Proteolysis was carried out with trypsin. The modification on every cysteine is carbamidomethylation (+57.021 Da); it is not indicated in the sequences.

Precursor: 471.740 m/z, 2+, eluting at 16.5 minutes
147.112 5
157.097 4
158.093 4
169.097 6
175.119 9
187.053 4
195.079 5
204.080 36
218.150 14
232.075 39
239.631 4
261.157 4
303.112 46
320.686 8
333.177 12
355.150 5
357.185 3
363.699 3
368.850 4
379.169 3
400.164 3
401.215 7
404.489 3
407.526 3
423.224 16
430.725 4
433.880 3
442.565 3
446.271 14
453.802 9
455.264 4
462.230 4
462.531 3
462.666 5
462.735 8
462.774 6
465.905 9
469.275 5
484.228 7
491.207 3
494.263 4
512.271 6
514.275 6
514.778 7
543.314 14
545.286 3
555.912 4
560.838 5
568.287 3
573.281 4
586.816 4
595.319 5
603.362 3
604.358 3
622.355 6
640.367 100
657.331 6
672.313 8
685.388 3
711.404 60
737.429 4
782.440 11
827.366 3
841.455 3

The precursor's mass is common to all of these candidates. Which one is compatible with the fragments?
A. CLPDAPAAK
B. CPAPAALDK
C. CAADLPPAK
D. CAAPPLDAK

Candidate D, CAAPPLDAK. Matched b and y ion counts: 3 for A, 3 for B, 8 for C and 11 for D.

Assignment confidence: near certain
Labelled peaks:
| m/z | ion |
|---|---|
| 147.11 | y1+ |
| 169.10 | int. AP |
| 204.08 | a2+ |
| 218.15 | y2+ |
| 232.08 | b2+ |
| 303.11 | b3+ |
| 320.69 | y6++ |
| 333.18 | y3+ |
| 400.16 | b4+ |
| 423.22 | int. PPLD |
| 462.74 | precursor-H2O++ |
| 494.26 | int. PPLDA |
| 543.31 | y5+ |
| 622.36 | y6-H2O+ |
| 640.37 | y6+ |
| 711.40 | y7+ |
| 782.44 | y8+ |